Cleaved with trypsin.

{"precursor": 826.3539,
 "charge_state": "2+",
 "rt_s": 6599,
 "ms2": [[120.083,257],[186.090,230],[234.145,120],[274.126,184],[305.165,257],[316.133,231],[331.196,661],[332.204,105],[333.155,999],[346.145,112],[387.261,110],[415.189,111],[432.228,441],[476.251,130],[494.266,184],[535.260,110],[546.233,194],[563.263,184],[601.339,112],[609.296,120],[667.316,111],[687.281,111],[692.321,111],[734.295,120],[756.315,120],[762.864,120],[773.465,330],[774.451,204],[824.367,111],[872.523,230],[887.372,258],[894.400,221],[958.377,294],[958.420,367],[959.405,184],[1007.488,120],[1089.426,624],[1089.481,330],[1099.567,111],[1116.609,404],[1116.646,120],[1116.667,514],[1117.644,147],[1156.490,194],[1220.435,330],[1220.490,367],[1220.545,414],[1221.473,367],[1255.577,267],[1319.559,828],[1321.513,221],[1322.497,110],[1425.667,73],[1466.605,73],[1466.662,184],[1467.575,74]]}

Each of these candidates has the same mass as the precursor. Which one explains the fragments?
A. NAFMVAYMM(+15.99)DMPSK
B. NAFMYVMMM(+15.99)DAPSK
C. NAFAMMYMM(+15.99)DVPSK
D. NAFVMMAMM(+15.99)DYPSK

Pick D, NAFVMMAMM(+15.99)DYPSK. b and y ions matched to peaks: 9 for A, 7 for B, 8 for C and 15 for D.

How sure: 85%
Alternatives: NAFVMMAM(+15.99)MDYPSK 15%
Ion assignments for the first candidate: Imm-F at 120.083, b2+ at 186.090, y2+ at 234.145, a3+ at 305.165, b3-NH3+ at 316.133, y3+ at 331.196, b3+ at 333.155, b4+ at 432.228, y4-H2O+ at 476.251, y4+ at 494.266, b5-NH3+ at 546.233, b5+ at 563.263, y5+ at 609.296, y6+ at 756.315, y7+ at 887.372, y8-CH4SO+ at 894.400, y9+ at 1089.426, y10-CH4SO+ at 1156.490, y10+ at 1220.490, y11+ at 1319.559, b11+ at 1321.513, y12+ at 1466.605